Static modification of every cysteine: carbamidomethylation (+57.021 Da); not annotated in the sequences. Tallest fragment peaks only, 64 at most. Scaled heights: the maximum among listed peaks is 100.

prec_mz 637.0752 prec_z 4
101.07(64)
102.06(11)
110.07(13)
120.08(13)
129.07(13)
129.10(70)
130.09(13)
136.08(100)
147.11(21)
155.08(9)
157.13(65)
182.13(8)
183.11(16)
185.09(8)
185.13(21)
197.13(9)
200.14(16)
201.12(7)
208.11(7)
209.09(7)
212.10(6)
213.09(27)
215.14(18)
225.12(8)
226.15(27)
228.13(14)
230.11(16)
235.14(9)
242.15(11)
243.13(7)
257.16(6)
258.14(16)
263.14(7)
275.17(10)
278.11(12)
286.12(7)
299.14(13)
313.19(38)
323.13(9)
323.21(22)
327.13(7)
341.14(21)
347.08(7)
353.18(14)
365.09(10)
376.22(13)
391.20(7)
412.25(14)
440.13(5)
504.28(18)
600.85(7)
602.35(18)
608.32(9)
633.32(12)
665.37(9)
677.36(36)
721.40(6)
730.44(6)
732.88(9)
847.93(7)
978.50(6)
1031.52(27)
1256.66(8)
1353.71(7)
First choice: AIQVYYNPDQPPKPGMIEGATQK
Conf.: 99%
Lower-ranked matches: nothing close
Elemental formula: C114H177N29O35S
Error: +1.3 ppm
Matched intensity: 83%
Cleavages seen: 11 of 22
Organism: Rattus norvegicus
Measured neutral mass: 2544.272 Da
Order taken from the database: A1-I2, Y5-Q10, P12-K13, P14-I17, G19-A20
Annotated peaks: 101.07: immonium Q, 102.06: immonium E, 129.07: int(GA), 129.10: y1-18, 130.09: y1-17, 136.08: immonium Y, 147.11: y1, 155.08: int(PG), 157.13: a2, 185.09: int(PD-28), 185.13: b2, 200.14: int(QV-28), 212.10: int(NP), 213.09: int(PD), 215.14: int(IE-28), 225.12: int(IE-18), 226.15: int(PK), 228.13: int(QV), 230.11: int(TQ), 235.14: int(VY-28), 242.15: int(IQ), 243.13: int(IE), 257.16: y2-18, 258.14: y2-17, 263.14: int(VY), 275.17: y2, 278.11: int(YN), 286.12: int(PGM), 299.14: int(YY-28), 313.19: b3, 323.21: int(PPK), 327.13: int(YY), 341.14: int(PDQ), 376.22: y3, 391.20: int(QVY), 412.25: b4, 504.28: y5, 608.32: int(PPKPGM), 633.32: y6, 677.36: y13^2, 732.88: y14-17^2, 1031.52: y10, 1256.66: y12, 1353.71: y13

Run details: Origin (species): Rattus norvegicus. Conditions of this sample: method: nanoLC-MS/MS, data-dependent acquisition, label-free. Peptides were produced with trypsin as the protease.